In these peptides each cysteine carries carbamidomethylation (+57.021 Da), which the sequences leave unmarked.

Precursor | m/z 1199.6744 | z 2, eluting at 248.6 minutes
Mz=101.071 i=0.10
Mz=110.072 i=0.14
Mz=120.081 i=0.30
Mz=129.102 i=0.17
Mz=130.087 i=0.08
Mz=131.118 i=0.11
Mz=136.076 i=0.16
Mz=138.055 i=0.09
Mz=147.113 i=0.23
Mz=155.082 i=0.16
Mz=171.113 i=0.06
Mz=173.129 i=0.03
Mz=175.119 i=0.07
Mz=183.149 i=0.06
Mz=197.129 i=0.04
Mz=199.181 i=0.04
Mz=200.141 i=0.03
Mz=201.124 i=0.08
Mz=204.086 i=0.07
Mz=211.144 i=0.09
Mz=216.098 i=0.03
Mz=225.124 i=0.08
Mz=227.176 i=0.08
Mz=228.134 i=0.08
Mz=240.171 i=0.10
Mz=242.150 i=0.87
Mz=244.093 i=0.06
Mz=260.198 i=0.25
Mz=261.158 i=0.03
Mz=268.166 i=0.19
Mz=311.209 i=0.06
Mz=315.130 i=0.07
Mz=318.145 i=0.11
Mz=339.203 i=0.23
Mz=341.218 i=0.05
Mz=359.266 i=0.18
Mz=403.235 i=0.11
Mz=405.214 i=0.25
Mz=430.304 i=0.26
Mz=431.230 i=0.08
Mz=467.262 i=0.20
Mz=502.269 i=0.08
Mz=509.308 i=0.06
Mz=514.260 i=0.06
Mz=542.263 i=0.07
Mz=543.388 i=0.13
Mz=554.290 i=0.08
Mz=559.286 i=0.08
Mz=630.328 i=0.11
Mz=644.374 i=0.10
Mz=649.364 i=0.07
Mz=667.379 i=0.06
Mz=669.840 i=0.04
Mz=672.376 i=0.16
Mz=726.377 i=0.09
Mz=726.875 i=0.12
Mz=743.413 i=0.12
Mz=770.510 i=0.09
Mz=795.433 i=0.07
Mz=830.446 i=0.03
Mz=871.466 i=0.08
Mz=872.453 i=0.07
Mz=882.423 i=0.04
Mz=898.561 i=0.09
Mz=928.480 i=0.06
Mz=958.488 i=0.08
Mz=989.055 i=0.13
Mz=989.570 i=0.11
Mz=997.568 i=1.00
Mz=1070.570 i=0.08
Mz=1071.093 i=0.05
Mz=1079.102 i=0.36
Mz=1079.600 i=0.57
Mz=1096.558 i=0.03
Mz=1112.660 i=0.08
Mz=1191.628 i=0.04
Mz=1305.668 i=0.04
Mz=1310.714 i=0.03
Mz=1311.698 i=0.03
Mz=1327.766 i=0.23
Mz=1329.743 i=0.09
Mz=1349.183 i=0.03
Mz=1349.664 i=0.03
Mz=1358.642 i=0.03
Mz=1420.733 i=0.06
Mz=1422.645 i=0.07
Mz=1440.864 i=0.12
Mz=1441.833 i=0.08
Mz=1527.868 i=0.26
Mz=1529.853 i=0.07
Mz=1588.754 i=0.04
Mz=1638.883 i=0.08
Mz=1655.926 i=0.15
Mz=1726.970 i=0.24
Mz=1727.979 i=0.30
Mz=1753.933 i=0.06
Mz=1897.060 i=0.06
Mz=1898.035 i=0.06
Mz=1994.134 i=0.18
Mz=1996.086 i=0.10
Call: IQYPGIAQSIQSDVQNLLAVLK, firm, 99%
Modified residues: none; Calculated monoisotopic mass: 2397.3268 Da; Mass error: +3.1 ppm; Share of listed intensity explained: 74%; Bonds covered: 17 of 21; Protein: Atypical kinase COQ8B, mitochondrial (COQ8B, Q96D53); Residues: 238-259; Stretches of unproven order: I1-Q2, Q11-S12, D13-V14, N16-L17
Annotation:
ion	m/z
y1	147.113
y2	260.198
y3	359.266
y4	430.304
y5	543.388
y7	770.510
y8	898.561
y10	1112.660
y12	1327.766
y13	1440.864
y14	1527.868
y15	1655.926
y16	1726.970
y18	1897.060
y19	1994.134
y19 2+	997.568
y20 2+	1079.102
b2	242.150
b3	405.214
b4	502.269
b5	559.286
b6	672.376
b7	743.413
b8	871.466
b9	958.488
y1-H2O	129.102
y1-NH3	130.087
y12-NH3	1310.714
y15-NH3	1638.883
y19-NH3 2+	989.055
y20-NH3 2+	1070.570
b2-NH3	225.124
b5-NH3	542.263
b7-NH3	726.377
a6	644.374
int(PG)	155.082
int(GI)	171.113
int(SI-CO)	173.129
int(LL-CO)	199.181
int(VQ-CO)	200.141
int(SI)	201.124
int(QS)	216.098
int(LL)	227.176
int(VQ)	228.134
int(PGI)	268.166
int(YPG)	318.145
int(PGIA)	339.203
int(NLL)	341.218
int(YPGI)	431.230
int(PGIAQ)	467.262
int(PGIAQS)	554.290
Imm-Q	101.071
Imm-Y	136.076
y20 2+ iso1	1079.600
y16 iso1	1727.979

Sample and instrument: The sample comes from Homo sapiens. Sample details: material: cells; extract: HLA class I bound peptides (immunoprecipitation); fraction: SCX fraction 3. Fragmentation | HCD.